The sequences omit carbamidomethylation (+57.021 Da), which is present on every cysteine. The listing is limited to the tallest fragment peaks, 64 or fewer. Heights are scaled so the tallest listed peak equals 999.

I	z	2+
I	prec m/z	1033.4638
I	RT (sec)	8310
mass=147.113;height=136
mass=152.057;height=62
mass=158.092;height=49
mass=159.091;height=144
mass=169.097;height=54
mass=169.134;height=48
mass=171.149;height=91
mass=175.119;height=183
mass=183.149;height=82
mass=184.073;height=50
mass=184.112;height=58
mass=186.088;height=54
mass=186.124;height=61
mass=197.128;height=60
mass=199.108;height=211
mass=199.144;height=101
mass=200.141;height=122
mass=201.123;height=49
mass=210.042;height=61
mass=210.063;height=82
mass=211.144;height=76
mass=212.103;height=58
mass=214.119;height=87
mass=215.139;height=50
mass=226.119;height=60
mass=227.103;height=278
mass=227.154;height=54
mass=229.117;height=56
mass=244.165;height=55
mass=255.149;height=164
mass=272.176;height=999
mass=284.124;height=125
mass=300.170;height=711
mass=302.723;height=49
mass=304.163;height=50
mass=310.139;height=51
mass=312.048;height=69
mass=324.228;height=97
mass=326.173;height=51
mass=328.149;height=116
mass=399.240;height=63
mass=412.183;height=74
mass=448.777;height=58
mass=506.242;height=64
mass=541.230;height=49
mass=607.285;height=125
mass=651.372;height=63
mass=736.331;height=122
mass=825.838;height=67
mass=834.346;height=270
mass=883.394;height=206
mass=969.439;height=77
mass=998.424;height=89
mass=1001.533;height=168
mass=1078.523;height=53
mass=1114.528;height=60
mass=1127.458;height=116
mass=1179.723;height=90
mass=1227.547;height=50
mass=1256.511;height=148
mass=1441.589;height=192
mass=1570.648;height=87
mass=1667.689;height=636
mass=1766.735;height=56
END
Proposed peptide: WIVPEGQEEDFETAMER, firm
Chemical formula: C90H132N22O32S
Precursor mass error: +1.5 ppm
Share of listed intensity explained: 66%
Cleavages seen: 13 of 16
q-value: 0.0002
Protein match: ALG-1 (ain-2, H2KY58)
Measured neutral mass: 2064.913 Da
Residues the ladder does not order: W1-I2, G6-Q7, A14-M15
Peak identities: 158.092 y1-NH3 | 159.091 imm(W) | 169.134 int. VP-CO | 175.119 y1 | 186.088 int. GQ | 197.128 int. VP | 199.108 int. PE-CO | 227.103 int. PE | 272.176 a2 | 284.124 int. PEG | 300.170 b2 | 304.163 y2 | 326.173 int. VPE | 399.240 b3 | 412.183 int. PEGQ | 506.242 y4 | 607.285 y5 | 736.331 y6 | 825.838 y14-NH3++ | 834.346 y14++ | 883.394 y7 | 998.424 y8 | 1127.458 y9 | 1256.511 y10 | 1441.589 y12 | 1570.648 y13 | 1667.689 y14 | 1766.735 y15

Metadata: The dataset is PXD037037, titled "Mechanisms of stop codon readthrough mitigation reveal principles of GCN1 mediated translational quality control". The study's record names Caenorhabditis elegans and Homo sapiens. Digestion of the proteins employed trypsin. For these measurements the instrument was Q Exactive HF and fragmentation was done by HCD.